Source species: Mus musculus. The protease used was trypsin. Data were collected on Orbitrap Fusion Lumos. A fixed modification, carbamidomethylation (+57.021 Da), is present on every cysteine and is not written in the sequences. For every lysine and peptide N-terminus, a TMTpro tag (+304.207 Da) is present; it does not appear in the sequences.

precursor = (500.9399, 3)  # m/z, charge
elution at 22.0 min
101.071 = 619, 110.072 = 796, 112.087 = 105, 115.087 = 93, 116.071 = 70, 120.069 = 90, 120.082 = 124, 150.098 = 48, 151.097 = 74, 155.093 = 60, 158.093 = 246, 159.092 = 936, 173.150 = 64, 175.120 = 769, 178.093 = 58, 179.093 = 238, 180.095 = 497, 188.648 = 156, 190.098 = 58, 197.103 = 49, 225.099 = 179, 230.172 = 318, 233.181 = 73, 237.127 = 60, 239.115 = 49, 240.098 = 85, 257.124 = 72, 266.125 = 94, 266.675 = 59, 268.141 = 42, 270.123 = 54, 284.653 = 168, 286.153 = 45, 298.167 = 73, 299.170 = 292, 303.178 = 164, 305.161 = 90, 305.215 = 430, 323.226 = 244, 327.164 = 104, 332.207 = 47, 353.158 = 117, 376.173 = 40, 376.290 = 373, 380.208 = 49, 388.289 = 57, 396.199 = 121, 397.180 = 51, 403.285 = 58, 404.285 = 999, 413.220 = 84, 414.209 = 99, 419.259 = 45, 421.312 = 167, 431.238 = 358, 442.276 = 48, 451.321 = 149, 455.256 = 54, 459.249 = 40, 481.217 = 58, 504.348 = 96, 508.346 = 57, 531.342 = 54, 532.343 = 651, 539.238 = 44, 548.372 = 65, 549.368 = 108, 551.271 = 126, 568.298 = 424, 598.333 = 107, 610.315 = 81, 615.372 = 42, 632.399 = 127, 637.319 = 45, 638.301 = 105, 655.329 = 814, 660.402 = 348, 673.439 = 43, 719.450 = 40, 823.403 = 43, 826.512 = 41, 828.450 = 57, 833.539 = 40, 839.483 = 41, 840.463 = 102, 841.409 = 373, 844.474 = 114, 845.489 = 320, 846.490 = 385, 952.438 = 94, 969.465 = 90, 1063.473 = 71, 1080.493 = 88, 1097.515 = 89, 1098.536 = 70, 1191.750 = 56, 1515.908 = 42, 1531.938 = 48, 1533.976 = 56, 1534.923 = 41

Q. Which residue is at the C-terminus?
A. R, arginine.

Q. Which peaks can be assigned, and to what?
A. 175.120 is y1 +R | 303.178 is y2 +Q | 431.238 is y3 +Q | 568.298 is y4 +H | 284.653 is y4++ | 655.329 is y5 +S | 841.409 is y6 +W | 969.465 is y7 +Q | 404.285 is b1 +V | 532.343 is b2 +Q | 660.402 is b3 +Q | 846.490 is b4 +W | 158.093 is y1-NH3 | 286.153 is y2-NH3 | 414.209 is y3-NH3 | 551.271 is y4-NH3 | 637.319 is y5-H2O | 638.301 is y5-NH3 | 823.403 is y6-H2O | 952.438 is y7-NH3 | 1080.493 is y8-NH3 | 376.290 is a1 | 504.348 is a2 | 197.103 is internal SH-CO | 225.099 is internal SH | 257.124 is internal QQ | 266.125 is internal HQ | 353.158 is internal SHQ | 481.217 is internal SHQQ | 539.238 is internal QWSH | 101.071 is imm Q | 110.072 is imm H | 112.087 is imm R-NH3 | 159.092 is imm W | 305.215 is whole tag

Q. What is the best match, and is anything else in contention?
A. VQQWSHQQR
Match probability: 99%
Other possibilities: nothing close

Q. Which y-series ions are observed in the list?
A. y1, y2, y3, y4, y5, y6 and y7.

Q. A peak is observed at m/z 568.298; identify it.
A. Peak m/z 568.298 -> y4: the last 4 residues (HQQR), charge 1+.

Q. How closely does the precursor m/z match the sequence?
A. With a calculated m/z of 500.9379, the error comes to +4.0 ppm.

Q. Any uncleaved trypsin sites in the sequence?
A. No, none.